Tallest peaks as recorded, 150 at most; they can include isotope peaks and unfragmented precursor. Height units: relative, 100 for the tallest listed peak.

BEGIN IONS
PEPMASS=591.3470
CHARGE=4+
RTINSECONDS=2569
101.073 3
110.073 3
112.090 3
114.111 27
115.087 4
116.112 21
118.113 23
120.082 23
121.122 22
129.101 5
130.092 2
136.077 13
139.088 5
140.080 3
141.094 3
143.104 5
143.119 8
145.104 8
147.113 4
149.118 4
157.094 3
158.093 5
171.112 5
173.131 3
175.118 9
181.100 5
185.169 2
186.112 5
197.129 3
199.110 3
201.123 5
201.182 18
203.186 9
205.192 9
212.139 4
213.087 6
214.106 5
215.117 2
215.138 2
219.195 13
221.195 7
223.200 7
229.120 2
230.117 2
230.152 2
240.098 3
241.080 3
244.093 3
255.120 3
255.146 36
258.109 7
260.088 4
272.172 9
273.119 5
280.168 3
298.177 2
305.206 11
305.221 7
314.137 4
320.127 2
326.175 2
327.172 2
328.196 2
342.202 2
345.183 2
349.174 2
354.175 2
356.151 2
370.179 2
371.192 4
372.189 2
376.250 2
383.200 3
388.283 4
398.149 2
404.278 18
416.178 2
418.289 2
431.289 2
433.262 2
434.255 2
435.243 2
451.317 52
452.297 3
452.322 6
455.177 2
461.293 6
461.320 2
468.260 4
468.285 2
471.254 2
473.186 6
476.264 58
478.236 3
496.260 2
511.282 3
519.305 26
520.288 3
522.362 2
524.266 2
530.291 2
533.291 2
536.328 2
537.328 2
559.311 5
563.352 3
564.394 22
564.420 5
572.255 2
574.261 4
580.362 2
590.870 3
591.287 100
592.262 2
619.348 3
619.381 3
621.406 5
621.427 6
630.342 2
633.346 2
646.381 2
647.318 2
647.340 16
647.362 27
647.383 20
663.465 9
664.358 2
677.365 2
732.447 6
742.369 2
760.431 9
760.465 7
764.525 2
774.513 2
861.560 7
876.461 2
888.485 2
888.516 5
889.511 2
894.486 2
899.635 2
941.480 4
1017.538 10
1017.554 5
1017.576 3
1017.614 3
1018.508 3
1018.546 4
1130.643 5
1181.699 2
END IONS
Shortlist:
#1 (+304.21)-VDQIQEIVTGNPTVIK(+304.21) 0.99
Modified residues: an iTRAQ 8-plex tag on the N-terminus and an iTRAQ 8-plex tag on K16
Molecular formula: C91[13C]14H180N26[15N]2O32
Explained intensity: 30%
Protein: IQ motif containing GTPase activating protein 1 (IQGAP1, A0ABI7Y4J9)
Residues: 1038-1053
Species: Felis catus
Neutral mass: 2361.359 Da
Stretches of unproven order: V8-N11
Fragment matches:
ion	m/z
y1	451.32
y2	564.39
y3	663.47
y4	764.53
y5	861.56
y5²⁺	431.29
b1	404.28
b2	519.31
b3	647.36
b4	760.47
b5	888.52
b6	1017.55
b7	1130.64
b3-NH3	630.34
a3	619.38
int. TGN	273.12
int. PTV	298.18
int. EIV	342.20
int. IQE	371.19
int. VTGN	372.19
reporter	114.11
reporter	116.11
reporter	118.11
reporter	121.12
y1 13C	452.32
b5 13C	889.51

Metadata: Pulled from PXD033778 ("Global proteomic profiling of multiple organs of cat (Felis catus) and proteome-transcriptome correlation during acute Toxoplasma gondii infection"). The sample material stems from Felis catus. Sample conditions: time: 7 days post-infection. Digestion was done with trypsin. The measurements were made on TripleTOF 5600.